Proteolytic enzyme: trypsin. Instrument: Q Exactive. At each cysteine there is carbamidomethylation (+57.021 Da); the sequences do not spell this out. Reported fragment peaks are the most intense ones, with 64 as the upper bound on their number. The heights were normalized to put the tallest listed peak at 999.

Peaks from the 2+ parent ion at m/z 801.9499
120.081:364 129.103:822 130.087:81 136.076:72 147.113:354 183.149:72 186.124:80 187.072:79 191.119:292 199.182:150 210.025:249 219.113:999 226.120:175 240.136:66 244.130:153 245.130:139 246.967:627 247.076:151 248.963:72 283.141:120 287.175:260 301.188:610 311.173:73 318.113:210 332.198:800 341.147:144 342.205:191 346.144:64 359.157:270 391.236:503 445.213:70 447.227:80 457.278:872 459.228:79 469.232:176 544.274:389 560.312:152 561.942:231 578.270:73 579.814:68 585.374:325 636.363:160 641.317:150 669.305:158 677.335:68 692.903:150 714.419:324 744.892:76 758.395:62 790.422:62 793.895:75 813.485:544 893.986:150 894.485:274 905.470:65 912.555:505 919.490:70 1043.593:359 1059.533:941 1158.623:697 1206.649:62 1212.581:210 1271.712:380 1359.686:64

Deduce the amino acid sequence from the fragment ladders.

The neutral mass is 1601.885 Da for the 2+ precursor at m/z 801.9499.

y series, read from the C-terminus, beginning at water plus a proton (19.018):
y1 147.113: +128.095 = K
y? 457.278: +310.165 = residues not identified by this step
y? 585.374: +128.096 = K
y? 714.419: +129.045 = E
y? 813.485: +99.066 = V
y? 912.555: +99.070 = V
y? 1043.593: +131.038 = M
y? 1158.623: +115.030 = D
y? 1271.712: +113.089 = L/I
Going from the last y ion to the whole peptide (MH+): 331.18 = residues not identified by this step

With a proton (1.007) as the starting point, the b ladder from the N-terminus reads:
b2 219.113: +218.106 = perhaps A + F (order unknown)
b3 332.198: +113.085 = L/I
b5 560.312: +228.114 = perhaps D + L/I, or E + V (order unknown)
b7 790.422: +230.110 = perhaps E + T, or M + V (order unknown)

So far the sequence reads [218.106 Da]LLDMVVEK[310.165 Da]K, with masses in place of the unread parts. Mass does not tell L from I, so L stands for either.

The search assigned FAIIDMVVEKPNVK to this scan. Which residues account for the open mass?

FA accounts for the 218.106 gap (calc. 218.106).
PNV accounts for the 310.165 gap (calc. 310.164).
Calculated mass 1601.885 Da; observed 1601.885 Da.

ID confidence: very high, 99%
Labelled peaks: 120.081 is immonium F; 129.103 is y1-H2O; 130.087 is y1-NH3; 147.113 is y1; 191.119 is a2; 219.113 is b2; 247.076 is internal DM; 311.173 is internal PNV; 332.198 is b3; 342.205 is internal IID; 346.144 is internal DMV; 445.213 is internal DMVV; 457.278 is y4; 459.228 is internal IDMV; 560.312 is b5; 579.814 is y10²⁺; 585.374 is y5; 636.363 is y11²⁺; 692.903 is y12²⁺; 714.419 is y6; 790.422 is b7; 813.485 is y7; 912.555 is y8; 1043.593 is y9; 1158.623 is y10; 1271.712 is y11
Probably co-isolated: DKDGKPGFYGFPFK [z=2] - 244.130 is b2; 359.157 is b3; 391.236 is y3; 544.274 is b5; 758.395 is y6; 1059.533 is y9; 1212.581 is b11; 1359.686 is y12